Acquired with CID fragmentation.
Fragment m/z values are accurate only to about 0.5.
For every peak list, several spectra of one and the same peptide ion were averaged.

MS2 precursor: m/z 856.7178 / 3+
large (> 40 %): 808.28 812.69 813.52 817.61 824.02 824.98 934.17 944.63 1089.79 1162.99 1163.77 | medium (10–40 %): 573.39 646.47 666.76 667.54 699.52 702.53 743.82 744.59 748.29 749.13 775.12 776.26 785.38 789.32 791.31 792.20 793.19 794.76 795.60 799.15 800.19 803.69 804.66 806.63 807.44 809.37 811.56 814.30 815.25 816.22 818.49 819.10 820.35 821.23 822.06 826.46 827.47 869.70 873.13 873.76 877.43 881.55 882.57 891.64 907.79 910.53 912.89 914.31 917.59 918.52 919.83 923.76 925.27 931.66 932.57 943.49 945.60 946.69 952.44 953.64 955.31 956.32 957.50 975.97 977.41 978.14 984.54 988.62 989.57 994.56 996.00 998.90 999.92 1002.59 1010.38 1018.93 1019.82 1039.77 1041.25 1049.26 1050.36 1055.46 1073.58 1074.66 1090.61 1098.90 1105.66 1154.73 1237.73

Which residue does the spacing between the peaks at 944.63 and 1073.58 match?
A gap of 128.95 fits glutamate (E), residue mass 129.04.

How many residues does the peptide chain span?
Number of residues: 21.

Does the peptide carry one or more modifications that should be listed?
Yes, the peptide carries phosphorylation on S3.

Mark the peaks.
mz,ion
573.39,y5
944.63,y8
1073.58,y9
912.89,y15(2+)
1018.93,y17(2+)
666.76,b11(2+)
748.29,b12(2+)
812.69,b13(2+)
934.17,b15(2+)
998.90,b16(2+)
1049.26,b17(2+)
1098.90,b18(2+)
1162.99,b19(2+)
824.02,precursor-98(3+)
945.60,y8 13C
1074.66,y9 13C

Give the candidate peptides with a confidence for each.
KHS[+79.9663]VLVEDNDDYEIEETVEPK, highly likely, 95%